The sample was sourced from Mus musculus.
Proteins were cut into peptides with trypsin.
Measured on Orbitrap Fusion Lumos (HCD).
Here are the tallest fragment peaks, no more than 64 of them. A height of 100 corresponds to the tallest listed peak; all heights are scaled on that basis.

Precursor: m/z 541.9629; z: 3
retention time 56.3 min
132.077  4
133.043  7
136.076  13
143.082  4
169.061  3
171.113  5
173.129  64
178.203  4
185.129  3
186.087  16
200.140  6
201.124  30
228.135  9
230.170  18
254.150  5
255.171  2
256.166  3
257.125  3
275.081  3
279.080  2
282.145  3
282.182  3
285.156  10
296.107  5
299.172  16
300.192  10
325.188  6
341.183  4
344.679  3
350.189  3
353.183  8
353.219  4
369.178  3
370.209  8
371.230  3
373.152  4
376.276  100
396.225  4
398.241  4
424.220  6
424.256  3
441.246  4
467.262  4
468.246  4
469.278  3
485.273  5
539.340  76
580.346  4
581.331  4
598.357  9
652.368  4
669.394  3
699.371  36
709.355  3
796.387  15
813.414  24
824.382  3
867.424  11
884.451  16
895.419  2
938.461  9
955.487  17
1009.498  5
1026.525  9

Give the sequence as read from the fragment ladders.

At charge 3+, a precursor m/z of 541.9629 gives a neutral mass of 1622.867 Da.

y ions, from the C-terminus, starting at water plus a proton (19.018):
y1 376.276: +357.258 = K(+229.16)
y2 539.340: +163.064 = Y
y3 699.371: +160.031 = C(+57.02)
y4 813.414: +114.043 = N
y5 884.451: +71.037 = A
y6 955.487: +71.036 = A
y7 1026.525: +71.038 = A
What remains between the final y ion and the whole peptide (MH+)? 597.35 = a gap (residues unknown)

Here is the b series, read from the N-terminus and starting from a proton (1.007):
b2 201.124: +200.117 = a gap that may be L/I + S, or T + V (this step gives no order)
b3 300.192: +99.068 = V
b4 371.230: +71.038 = A
b5 485.273: +114.043 = N
b6 598.357: +113.084 = L/I
b7 669.394: +71.037 = A

Putting the steps together: (200.117 Da)VANLAAANC[Carbamidomethyl]YK[TMT6plex]. This is not a full sequence. L stands for leucine or isoleucine, which have the same mass.

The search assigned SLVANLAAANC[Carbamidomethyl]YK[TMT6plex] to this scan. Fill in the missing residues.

Gap 200.117 -> SL (200.116)
Peptide mass: 1622.865 Da (calculated).

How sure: 99%
Ions assigned: 133.043 -> immonium C(cam), 136.076 -> immonium Y, 143.082 -> int. AA, 171.113 -> int. VA, 173.129 -> a2, 185.129 -> int. LA, 186.087 -> int. AN, 200.140 -> int. NL-CO, 201.124 -> b2, 228.135 -> int. NL, 230.170 -> intact tag, 256.166 -> int. LAA, 257.125 -> int. AAN, 275.081 -> int. NC[Carbamidomethyl], 282.182 -> b3-H2O, 285.156 -> int. VAN, 299.172 -> int. ANL, 300.192 -> b3, 350.189 -> y3 2+, 353.219 -> b4-H2O, 370.209 -> int. ANLA, 371.230 -> b4, 376.276 -> y1, 398.241 -> int. LVAN, 467.262 -> b5-H2O, 468.246 -> b5-NH3, 485.273 -> b5, 539.340 -> y2, 580.346 -> b6-H2O, 581.331 -> b6-NH3, 598.357 -> b6, 652.368 -> b7-NH3, 669.394 -> b7, 699.371 -> y3, 796.387 -> y4-NH3, 813.414 -> y4, 867.424 -> y5-NH3, 884.451 -> y5, 938.461 -> y6-NH3, 955.487 -> y6, 1009.498 -> y7-NH3, 1026.525 -> y7